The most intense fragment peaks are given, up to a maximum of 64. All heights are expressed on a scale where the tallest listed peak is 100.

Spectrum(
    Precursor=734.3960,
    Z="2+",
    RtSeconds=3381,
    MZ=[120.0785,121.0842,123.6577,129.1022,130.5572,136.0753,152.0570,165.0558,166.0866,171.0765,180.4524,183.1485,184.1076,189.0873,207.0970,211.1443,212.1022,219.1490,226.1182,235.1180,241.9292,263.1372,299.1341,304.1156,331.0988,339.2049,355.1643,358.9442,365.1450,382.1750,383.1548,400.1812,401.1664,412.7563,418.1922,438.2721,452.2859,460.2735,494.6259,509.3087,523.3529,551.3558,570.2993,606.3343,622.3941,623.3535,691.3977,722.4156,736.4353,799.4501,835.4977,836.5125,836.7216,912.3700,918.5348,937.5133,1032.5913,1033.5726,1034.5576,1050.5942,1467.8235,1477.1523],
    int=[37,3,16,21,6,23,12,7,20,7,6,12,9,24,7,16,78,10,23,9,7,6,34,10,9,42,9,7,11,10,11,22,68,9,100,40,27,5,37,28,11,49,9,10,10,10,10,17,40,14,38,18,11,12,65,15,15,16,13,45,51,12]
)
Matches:
* IPQLVANVTNPNST (prob. 99%)
Modifications: none | Formula: C63H106N18O22 | Monoisotopic mass: 1466.7729 Da | Error: +3.1 ppm | Intensity explained: 62% | Cleavages seen: 9 of 13 | From protein: Importin subunit beta-1 (KPNB1, Q14974) | Position in protein: 130-143 | Taxon: Homo sapiens | Observed mass: 1466.777 Da | Residues whose order the peaks leave open: I1-P2, T9-N10, P11-N12, S13-T14
Interpreted peaks:
y2: 207.0970
y4: 418.1922
b2: 211.1443
b3: 339.2049
b4: 452.2859
b5: 551.3558
b6: 622.3941
b7: 736.4353
b8: 835.4977
b10: 1050.5942
y2-H2O: 189.0873
y3-NH3: 304.1156
y4-H2O: 400.1812
y4-NH3: 401.1664
b9-H2O: 918.5348
b10-H2O: 1032.5913
b10-NH3: 1033.5726
a2: 183.1485
int NP-CO: 184.1076
int NP: 212.1022
int PQ: 226.1182
int PNS: 299.1341
int PQLV: 438.2721
int PQLVA: 509.3087
int PQLVAN: 623.3535

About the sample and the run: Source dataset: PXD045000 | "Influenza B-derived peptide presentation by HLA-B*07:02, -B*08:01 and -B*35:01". The sample was obtained from Homo sapiens. Recorded for this sample: strain: C1R.B*35:01; material: B-lymphoblastoid cells; genotype: transfected with HLA-B*35:01; treatment: uninfected; extract: HLA class I peptides immunopurified with W6/32 antibody; fraction: pool 8. The workflow contained no protease digestion step. The measurements were made on Q Exactive.